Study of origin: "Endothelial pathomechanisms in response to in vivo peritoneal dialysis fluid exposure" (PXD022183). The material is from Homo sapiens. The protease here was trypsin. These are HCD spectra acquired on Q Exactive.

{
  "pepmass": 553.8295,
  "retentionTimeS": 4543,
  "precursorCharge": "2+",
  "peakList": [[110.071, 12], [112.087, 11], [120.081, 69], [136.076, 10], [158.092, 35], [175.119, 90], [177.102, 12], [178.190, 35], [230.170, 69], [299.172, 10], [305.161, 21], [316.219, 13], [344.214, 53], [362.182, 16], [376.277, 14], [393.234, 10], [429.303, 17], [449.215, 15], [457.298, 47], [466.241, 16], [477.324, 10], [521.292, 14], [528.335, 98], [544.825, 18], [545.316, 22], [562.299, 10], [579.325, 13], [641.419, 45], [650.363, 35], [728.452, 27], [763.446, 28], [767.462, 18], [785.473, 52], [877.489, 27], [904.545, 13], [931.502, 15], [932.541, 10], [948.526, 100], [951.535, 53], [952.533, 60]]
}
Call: [+229.1629]-NLALSGFR, probability 99%
Modifications: a TMT 6/10/11-plex tag on the N-terminus | Formula: C47[13C]4H84N13[15N]O13 | Calculated mass: 1105.6447 Da | Mass error: -0.2 ppm | Protein match: NEDD8-activating enzyme E1 catalytic subunit (UBA3, Q8TBC4) | Position in protein: 87-94 | Species: Homo sapiens
Peak assignments:
| m/z | ion |
|---|---|
| 112.087 | imm R-NH3 |
| 120.081 | imm F |
| 158.092 | y1-NH3 |
| 175.119 | y1 |
| 230.170 | tag ion |
| 305.161 | y2-NH3 |
| 316.219 | a1 |
| 344.214 | b1 |
| 362.182 | y3-NH3 |
| 429.303 | a2 |
| 449.215 | y4-NH3 |
| 457.298 | b2 |
| 466.241 | y4 |
| 528.335 | b3 |
| 544.825 | p-H2O++ |
| 545.316 | p-NH3++ |
| 562.299 | y5-NH3 |
| 579.325 | y5 |
| 641.419 | b4 |
| 650.363 | y6 |
| 728.452 | b5 |
| 763.446 | y7 |
| 767.462 | b6-H2O |
| 785.473 | b6 |
| 904.545 | a7 |
| 932.541 | b7 |